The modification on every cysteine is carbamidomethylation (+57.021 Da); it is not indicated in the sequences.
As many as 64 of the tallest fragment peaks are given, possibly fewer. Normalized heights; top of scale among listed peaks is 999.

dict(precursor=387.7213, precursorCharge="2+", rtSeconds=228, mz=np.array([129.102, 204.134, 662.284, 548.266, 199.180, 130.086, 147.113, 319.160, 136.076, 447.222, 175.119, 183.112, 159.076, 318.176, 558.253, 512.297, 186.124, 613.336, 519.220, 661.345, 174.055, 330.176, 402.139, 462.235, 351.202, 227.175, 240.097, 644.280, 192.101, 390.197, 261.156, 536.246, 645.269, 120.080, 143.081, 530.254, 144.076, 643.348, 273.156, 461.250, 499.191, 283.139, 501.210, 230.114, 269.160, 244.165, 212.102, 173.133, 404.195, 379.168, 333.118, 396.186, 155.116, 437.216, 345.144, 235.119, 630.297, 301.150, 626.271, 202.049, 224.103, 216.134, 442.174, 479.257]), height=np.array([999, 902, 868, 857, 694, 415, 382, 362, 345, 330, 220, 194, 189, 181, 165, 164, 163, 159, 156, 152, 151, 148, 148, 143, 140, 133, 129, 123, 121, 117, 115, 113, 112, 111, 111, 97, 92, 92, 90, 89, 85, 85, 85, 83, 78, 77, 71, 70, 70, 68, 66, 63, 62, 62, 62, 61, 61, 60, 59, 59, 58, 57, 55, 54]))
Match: ILTGADGK - tentative / LLTGADGK - tentative
Mass alone cannot separate the I and L versions.
Observed mass: 773.428 Da
Marked peaks, assuming the first: y(1) 147.113, y(2) 204.134, y(3) 319.160, y(4) 390.197, y(5) 447.222, y(6) 548.266, y(7) 661.345, b(2) 227.175, y(1)-H2O 129.102, y(1)-NH3 130.086, y(2)-H2O 186.124, y(3)-H2O 301.150, y(6)-H2O 530.254, a(2) 199.180, TGA-H2O internal 212.102, TGA internal 230.114

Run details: The digest was prepared with trypsin. Tandem mass spectra were obtained on Orbitrap Fusion Lumos.